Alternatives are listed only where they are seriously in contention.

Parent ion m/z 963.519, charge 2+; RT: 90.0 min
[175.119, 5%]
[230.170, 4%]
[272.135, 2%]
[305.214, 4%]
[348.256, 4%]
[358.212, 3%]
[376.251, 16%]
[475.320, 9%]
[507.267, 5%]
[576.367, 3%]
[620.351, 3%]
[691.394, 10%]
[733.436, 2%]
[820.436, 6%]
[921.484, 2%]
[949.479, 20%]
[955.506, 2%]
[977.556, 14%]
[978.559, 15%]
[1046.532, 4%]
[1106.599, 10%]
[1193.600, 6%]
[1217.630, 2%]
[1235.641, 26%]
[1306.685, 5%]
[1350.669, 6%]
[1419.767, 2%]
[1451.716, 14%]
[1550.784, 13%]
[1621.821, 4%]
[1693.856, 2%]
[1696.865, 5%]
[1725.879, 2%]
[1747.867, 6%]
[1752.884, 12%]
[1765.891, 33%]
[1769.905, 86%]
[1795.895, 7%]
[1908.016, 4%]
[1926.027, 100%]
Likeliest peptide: (tmtpro)-AVTDEEPFLIFANR
P(correct): 99%
Mods: a TMTpro tag on the N-terminus
Calculated mass: 1925.0219 Da
Matched intensity: 65%
Measured neutral mass: 1925.023 Da
Order taken from the database: F11-N13
Annotated peaks: 175.119 is y1; 272.135 is y2-NH3; 305.214 is cleaved tag; 348.256 is a1; 358.212 is int PFL; 376.251 is b1; 475.320 is b2; 507.267 is y4; 576.367 is b3; 620.351 is y5; 691.394 is b4; 733.436 is y6; 820.436 is b5; 921.484 is a6; 949.479 is b6; 977.556 is y8; 978.559 is y8 13C; 1046.532 is b7; 1106.599 is y9; 1193.600 is b8; 1217.630 is y10-H2O; 1235.641 is y10; 1306.685 is b9; 1350.669 is y11; 1419.767 is b10; 1451.716 is y12; 1550.784 is y13; 1926.027 is precursor

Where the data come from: Taxon: Rattus norvegicus. Sample conditions: material: hippocampus; time: young adult (8 weeks old at start); tmt mix: ethanol gavage and water gavage rats; fraction: 24. The digestion used trypsin. Acquisition was done on Q Exactive HF.